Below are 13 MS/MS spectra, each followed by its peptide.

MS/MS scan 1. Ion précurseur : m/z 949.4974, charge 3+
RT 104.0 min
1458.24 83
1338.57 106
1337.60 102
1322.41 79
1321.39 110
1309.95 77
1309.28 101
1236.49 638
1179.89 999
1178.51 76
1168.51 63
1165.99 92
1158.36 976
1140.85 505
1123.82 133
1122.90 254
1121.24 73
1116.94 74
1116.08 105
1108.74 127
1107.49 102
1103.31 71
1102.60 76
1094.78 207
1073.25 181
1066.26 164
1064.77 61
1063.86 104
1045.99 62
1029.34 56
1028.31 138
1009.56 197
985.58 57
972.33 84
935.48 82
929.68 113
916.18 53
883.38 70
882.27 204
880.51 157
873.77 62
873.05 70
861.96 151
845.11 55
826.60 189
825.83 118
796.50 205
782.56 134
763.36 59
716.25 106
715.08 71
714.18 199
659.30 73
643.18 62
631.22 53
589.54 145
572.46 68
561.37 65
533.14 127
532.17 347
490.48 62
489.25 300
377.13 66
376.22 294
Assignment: [+229.1629]-LEDDTILEYPVDVQNNQVPFLR
Conf.: high, 90%
Calculated mass: 2845.4701 Da | Share of listed intensity explained: 19% | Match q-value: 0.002
Marked peaks: {"y4": 532.17, "y5": 631.22, "y13++": 763.36, "y14++": 845.11, "y18++": 1073.25, "b17++": 1108.74, "b18++": 1158.36, "y4 isotope": 533.14}

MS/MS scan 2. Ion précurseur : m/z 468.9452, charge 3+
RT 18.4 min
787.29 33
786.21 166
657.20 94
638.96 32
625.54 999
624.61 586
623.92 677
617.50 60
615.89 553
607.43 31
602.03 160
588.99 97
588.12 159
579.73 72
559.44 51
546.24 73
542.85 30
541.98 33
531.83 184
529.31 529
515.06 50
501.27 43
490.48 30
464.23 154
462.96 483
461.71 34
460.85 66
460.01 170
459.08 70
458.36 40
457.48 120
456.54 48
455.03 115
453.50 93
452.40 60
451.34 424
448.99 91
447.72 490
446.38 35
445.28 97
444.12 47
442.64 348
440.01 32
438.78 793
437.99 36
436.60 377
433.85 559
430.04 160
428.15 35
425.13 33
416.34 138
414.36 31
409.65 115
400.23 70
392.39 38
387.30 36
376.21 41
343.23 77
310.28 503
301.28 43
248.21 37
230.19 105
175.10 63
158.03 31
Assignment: [+229.1629]-LGEQESK[+229.1629]R
Conf.: high, 95%
Calculated mass: 1403.8138 Da | Share of listed intensity explained: 32% | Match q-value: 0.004
Marked peaks: {"y1": 175.10, "y3++": 310.28, "y5++": 438.78, "y7++": 531.83, "b1": 343.23, "b2": 400.23, "b3": 529.31, "b4": 657.20, "b5": 786.21, "b7++": 615.89, "a3": 501.27, "precursor-H2O+++": 462.96, "b5 isotope": 787.29}

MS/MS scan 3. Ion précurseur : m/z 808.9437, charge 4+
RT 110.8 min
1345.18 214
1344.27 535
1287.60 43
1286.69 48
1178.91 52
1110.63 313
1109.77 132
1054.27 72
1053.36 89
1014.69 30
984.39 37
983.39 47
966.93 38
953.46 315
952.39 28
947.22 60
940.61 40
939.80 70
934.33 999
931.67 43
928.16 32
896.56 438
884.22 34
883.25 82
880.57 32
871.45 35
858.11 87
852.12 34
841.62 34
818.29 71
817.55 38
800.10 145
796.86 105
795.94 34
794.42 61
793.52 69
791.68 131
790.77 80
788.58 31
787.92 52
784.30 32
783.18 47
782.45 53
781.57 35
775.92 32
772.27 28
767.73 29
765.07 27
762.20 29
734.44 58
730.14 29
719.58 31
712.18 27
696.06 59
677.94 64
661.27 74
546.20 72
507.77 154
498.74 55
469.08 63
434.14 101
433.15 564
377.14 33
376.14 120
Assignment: [+229.1629]-LQADDFLQDYTLLINILHSEDLGK[+229.1629]
Conf.: high, 90%
Calculated mass: 3231.7433 Da | Share of listed intensity explained: 32% | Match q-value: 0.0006
Marked peaks: {"y1": 376.14, "y2": 433.15, "y3": 546.20, "y4": 661.27, "y7++": 507.77, "y12++": 790.77, "b5": 772.27, "b13++": 883.25, "b16++": 1053.36, "b17++": 1109.77, "b20++": 1286.69, "b21++": 1344.27, "y1 isotope": 377.14, "y2 isotope": 434.14}

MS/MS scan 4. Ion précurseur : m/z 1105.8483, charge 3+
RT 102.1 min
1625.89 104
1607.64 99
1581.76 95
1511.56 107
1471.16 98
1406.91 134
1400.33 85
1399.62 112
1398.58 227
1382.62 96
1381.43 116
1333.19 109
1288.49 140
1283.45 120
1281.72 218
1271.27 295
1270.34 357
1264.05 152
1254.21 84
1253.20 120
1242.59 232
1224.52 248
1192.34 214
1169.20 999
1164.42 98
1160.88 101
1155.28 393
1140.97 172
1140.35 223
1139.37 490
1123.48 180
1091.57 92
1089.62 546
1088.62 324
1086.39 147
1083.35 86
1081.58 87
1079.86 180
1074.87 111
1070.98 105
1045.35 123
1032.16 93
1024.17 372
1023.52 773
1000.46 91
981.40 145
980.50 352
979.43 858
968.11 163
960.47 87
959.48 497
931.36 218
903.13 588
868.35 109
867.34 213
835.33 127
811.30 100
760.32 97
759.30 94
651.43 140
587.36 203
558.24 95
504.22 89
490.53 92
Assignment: [+229.1629]-RGDYMEAESSYSQALQMC[+57.0215]PAC[+57.0215]FQK[+229.1629]
Conf.: very high, 99%
Calculated mass: 3314.5234 Da | Share of listed intensity explained: 60% | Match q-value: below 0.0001
Marked peaks: {"y2": 504.22, "y3": 651.43, "y4": 811.30, "y6": 979.43, "y7": 1139.37, "y8": 1270.34, "y9": 1398.58, "y10": 1511.56, "y15++": 1024.17, "b3": 558.24, "b13++": 867.34, "b14++": 903.13, "b15++": 959.48, "b16++": 1023.52, "b17++": 1088.62, "b18++": 1169.20, "b20++": 1253.20, "b21++": 1333.19, "b22++": 1406.91, "y9-NH3": 1381.43, "b5-NH3": 835.33, "b8-NH3": 1164.42, "b17-H2O++": 1079.86, "y6 isotope": 980.50, "y7 isotope": 1140.35, "y8 isotope": 1271.27, "y9-NH3 isotope": 1382.62, "y9 isotope": 1399.62}

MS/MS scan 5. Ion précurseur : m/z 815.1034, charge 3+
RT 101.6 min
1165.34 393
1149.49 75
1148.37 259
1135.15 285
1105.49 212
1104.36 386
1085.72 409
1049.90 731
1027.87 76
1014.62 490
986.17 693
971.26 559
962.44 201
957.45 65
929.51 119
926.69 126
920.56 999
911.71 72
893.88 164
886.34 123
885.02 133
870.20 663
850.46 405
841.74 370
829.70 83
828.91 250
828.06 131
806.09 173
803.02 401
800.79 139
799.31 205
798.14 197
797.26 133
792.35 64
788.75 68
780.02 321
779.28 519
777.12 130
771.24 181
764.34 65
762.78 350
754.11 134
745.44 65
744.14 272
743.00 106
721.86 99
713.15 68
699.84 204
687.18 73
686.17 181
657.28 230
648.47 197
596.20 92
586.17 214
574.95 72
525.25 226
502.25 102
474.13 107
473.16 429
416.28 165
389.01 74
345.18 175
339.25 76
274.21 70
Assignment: [+229.1629]-LGC[+57.0215]PAAYGEPLQAAASALGAAVR
Conf.: very high, 99%
Calculated mass: 2442.2892 Da | Share of listed intensity explained: 55% | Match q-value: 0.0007
Marked peaks: {"y2": 274.21, "y3": 345.18, "y4": 416.28, "y5": 473.16, "y6": 586.17, "y10": 886.34, "y11": 957.45, "y14++": 648.47, "y15++": 713.15, "b6": 799.31, "b7": 962.44, "b9": 1148.37, "b13++": 779.28, "b15++": 850.46, "b17++": 929.51, "b18++": 986.17, "b19++": 1014.62, "b20++": 1049.90, "b21++": 1085.72, "b22++": 1135.15, "y9-H2O": 797.26, "b14-H2O++": 806.09, "b17-H2O++": 920.56, "y7 or b4": 657.28, "y8 or b12++": 744.14, "b16-H2O++ or y19-H2O++": 885.02, "y19++ or b16++": 893.88, "y5 isotope": 474.13, "b9 isotope": 1149.49}

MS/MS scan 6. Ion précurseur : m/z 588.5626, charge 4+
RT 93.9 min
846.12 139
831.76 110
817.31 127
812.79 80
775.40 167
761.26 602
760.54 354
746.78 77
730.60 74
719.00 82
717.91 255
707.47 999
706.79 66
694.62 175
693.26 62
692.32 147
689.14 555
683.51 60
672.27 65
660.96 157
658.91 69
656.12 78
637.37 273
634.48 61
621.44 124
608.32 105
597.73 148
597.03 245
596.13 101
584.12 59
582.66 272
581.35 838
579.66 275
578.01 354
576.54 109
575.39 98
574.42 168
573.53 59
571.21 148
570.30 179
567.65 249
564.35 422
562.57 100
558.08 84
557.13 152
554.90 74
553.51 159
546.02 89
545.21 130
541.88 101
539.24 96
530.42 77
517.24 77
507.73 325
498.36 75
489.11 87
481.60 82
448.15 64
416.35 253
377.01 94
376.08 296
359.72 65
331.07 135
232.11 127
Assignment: [+229.1629]-LQSMLGSLRPAHLGPC[+57.0215]GDGR
Conf.: very high, 99%
Calculated mass: 2350.2201 Da | Share of listed intensity explained: 42% | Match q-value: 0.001
Marked peaks: {"y2": 232.11, "y6": 660.96, "y6++": 331.07, "y7": 717.91, "y7++": 359.72, "y14++": 746.78, "y15++": 775.40, "y15+++": 517.24, "y16++": 831.76, "y16+++": 554.90, "b4": 689.14, "b9++": 608.32, "b11++": 692.32, "b12++": 761.26, "b12+++": 507.73, "b13++": 817.31, "b14++": 846.12, "b14+++": 564.35, "b18+++": 707.47, "b4-NH3": 672.27, "precursor-H2O++++": 584.12, "y7 isotope": 719.00}

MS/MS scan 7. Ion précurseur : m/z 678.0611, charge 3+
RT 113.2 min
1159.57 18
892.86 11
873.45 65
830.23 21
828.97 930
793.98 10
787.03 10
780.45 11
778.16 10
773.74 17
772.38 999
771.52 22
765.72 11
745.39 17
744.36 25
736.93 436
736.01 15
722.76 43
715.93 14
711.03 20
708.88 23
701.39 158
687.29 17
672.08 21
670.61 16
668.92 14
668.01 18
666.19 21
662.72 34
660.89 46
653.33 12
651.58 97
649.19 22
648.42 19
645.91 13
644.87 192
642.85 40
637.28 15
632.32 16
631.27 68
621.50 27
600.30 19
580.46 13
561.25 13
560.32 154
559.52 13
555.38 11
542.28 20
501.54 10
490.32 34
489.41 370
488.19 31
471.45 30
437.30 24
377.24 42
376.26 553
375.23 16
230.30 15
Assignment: [+229.1629]-MWNLVTGQEIAALK[+229.1629]
Conf.: very high, 99%
Calculated mass: 2031.1593 Da | Share of listed intensity explained: 81% | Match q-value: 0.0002
Marked peaks: {"y1": 376.26, "y2": 489.41, "y3": 560.32, "y4": 631.27, "y5": 744.36, "b9++": 644.87, "b10++": 701.39, "b11++": 736.93, "b12++": 772.38, "b13++": 828.97, "y3-H2O": 542.28, "precursor-H2O+++": 672.08, "y1 isotope": 377.24, "y2 isotope": 490.32, "y3 isotope": 561.25, "y4 isotope": 632.32}

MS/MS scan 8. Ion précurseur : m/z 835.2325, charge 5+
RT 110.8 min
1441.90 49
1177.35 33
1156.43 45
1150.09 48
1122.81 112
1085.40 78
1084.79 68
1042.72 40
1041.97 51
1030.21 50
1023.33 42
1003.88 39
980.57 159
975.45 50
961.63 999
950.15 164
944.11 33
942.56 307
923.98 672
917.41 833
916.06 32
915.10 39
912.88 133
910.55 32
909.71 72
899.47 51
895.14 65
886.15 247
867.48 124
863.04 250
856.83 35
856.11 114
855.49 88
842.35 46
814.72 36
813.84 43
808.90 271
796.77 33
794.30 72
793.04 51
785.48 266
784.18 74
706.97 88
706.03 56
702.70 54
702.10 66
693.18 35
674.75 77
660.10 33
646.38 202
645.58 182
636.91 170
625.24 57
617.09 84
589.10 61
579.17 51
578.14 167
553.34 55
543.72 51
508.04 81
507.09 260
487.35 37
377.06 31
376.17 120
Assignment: [+229.1629]-VVPENLGLQEGTHELC[+57.0215]YNAAC[+57.0215]ALIGQGQLTQAMK[+229.1629]
Conf.: high, 90%
Calculated mass: 4171.1270 Da | Share of listed intensity explained: 21% | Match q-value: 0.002
Marked peaks: {"y1": 376.17, "y2": 507.09, "y3": 578.14, "y8++": 553.34, "y9++": 617.09, "y13++": 794.30, "b15++": 923.98, "b17++": 1084.79, "b19++": 1177.35, "y1 isotope": 377.06, "y2 isotope": 508.04, "y3 isotope": 579.17}

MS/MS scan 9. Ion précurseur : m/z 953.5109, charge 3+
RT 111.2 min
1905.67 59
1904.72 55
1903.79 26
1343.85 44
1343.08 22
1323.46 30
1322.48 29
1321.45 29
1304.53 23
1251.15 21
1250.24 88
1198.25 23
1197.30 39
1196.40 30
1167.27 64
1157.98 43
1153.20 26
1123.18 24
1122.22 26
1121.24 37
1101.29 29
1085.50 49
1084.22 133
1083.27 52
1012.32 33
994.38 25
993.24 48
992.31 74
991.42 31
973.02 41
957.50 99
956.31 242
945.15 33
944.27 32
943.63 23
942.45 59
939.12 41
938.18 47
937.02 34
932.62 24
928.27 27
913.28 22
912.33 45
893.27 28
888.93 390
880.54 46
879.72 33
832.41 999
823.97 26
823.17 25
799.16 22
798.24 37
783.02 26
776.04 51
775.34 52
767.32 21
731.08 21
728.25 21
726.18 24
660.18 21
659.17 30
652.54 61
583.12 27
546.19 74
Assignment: [+229.1629]-AYVQAMVETVNNLLQPQALNAWR
Conf.: high, 90%
Calculated mass: 2857.5112 Da | Share of listed intensity explained: 50% | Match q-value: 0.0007
Marked peaks: {"y4": 546.19, "y5": 659.17, "y9": 1083.27, "y10": 1196.40, "y19++": 1084.22, "b6": 893.27, "b7": 992.31, "b10": 1321.45, "b12++": 775.34, "b13++": 832.41, "b14++": 888.93, "b15": 1903.79, "b10-NH3": 1304.53, "b7 isotope": 993.24, "b10 isotope": 1322.48}

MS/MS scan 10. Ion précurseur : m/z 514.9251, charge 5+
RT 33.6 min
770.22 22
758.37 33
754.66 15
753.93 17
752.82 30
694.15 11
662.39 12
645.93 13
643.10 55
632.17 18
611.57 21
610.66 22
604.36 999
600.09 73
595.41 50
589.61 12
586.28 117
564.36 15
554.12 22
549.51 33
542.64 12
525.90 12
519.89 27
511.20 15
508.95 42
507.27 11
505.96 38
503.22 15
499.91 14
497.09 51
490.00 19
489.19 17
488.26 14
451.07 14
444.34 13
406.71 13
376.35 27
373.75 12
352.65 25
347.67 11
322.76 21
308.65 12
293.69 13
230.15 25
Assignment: [+229.1629]-GK[+229.1629]PASRPQYK[+229.1629]PSPLK[+229.1629]
Conf.: very high, 99%
Calculated mass: 2569.5880 Da | Share of listed intensity explained: 11% | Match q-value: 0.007
Marked peaks: {"y1": 376.35, "y3": 586.28, "y5": 770.22, "y9++": 758.37, "b2++": 322.76}

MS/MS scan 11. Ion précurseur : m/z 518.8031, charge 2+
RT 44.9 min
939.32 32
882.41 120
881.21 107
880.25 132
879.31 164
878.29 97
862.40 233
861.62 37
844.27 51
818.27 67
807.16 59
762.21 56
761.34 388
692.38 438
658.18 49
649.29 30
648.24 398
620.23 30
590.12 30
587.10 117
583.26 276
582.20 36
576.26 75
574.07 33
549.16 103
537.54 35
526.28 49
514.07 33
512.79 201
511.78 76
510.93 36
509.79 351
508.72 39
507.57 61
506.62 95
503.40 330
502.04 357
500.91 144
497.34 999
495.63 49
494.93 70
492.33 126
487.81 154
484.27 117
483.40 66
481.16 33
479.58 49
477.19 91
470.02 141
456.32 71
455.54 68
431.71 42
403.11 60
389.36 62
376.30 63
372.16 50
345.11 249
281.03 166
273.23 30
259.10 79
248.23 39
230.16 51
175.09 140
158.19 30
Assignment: [+229.1629]-DGFVLTR
Conf.: high, 90%
Calculated mass: 1035.5916 Da | Share of listed intensity explained: 31% | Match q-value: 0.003
Marked peaks: {"y1": 175.09, "y6": 692.38, "b1": 345.11, "b3": 549.16, "b4": 648.24, "b5": 761.34, "b6": 862.40, "y2-NH3": 259.10, "y3-NH3": 372.16, "precursor-H2O++": 509.79, "b4 isotope": 649.29, "b5 isotope": 762.21}

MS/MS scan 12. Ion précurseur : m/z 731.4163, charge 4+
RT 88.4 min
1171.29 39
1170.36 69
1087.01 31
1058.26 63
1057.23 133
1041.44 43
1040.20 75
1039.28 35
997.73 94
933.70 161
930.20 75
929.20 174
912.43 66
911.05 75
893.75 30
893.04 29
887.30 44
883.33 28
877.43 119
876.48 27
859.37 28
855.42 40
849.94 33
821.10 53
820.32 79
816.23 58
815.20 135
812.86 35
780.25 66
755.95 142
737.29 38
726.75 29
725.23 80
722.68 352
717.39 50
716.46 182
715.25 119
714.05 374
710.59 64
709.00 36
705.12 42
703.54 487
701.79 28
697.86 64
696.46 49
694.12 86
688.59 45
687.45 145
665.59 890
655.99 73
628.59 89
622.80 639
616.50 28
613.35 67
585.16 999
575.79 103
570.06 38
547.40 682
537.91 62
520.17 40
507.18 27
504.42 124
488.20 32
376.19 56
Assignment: [+229.1629]-K[+229.1629]GIQFLVEHELLQNTPEEIAR
Conf.: very high, 99%
Calculated mass: 2921.6380 Da | Share of listed intensity explained: 60% | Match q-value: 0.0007
Marked peaks: {"y4": 488.20, "y6": 714.05, "y7": 815.20, "y8": 929.20, "y9": 1057.23, "y10": 1170.36, "y18+++": 722.68, "b8++": 687.45, "b9++": 755.95, "b10++": 820.32, "b10+++": 547.40, "b11++": 877.43, "b12++": 933.70, "b13++": 997.73, "b13+++": 665.59, "b14+++": 703.54, "y9-H2O": 1039.28, "b7++ or b12+++": 622.80, "y7 isotope": 816.23, "y8 isotope": 930.20, "y9 isotope": 1058.26, "y10 isotope": 1171.29}

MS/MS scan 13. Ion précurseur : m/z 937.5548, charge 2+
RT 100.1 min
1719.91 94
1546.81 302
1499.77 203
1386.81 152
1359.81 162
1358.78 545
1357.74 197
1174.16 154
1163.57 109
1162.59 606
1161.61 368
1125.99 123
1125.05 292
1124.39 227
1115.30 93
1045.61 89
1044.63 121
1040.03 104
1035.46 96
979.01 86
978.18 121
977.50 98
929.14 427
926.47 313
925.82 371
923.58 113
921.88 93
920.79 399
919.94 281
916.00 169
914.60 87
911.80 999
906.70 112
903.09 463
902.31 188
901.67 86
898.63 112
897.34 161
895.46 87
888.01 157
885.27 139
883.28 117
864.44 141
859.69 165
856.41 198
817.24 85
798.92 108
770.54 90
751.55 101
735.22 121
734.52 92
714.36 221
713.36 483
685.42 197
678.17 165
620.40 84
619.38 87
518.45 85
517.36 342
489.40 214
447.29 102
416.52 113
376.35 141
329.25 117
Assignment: [+229.1629]-VSTPVPSPEYVIK[+229.1629]
Conf.: very high, 99%
Calculated mass: 1873.0966 Da | Share of listed intensity explained: 22% | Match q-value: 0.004
Marked peaks: {"y1": 376.35, "y4": 751.55, "y6": 977.50, "y8": 1161.61, "y10": 1357.74, "b1": 329.25, "b3": 517.36, "b5": 713.36, "b7": 897.34, "y4-NH3": 734.52, "a5": 685.42, "y2 or y6++": 489.40, "b3 isotope": 518.45, "b5 isotope": 714.36}

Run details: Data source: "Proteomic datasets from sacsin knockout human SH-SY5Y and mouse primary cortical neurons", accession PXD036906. Taxonomy: Mus musculus. The peptides result from digestion with trypsin. Fragment ions were generated by CID. The fragment scans are low resolution (about ±0.5 m/z).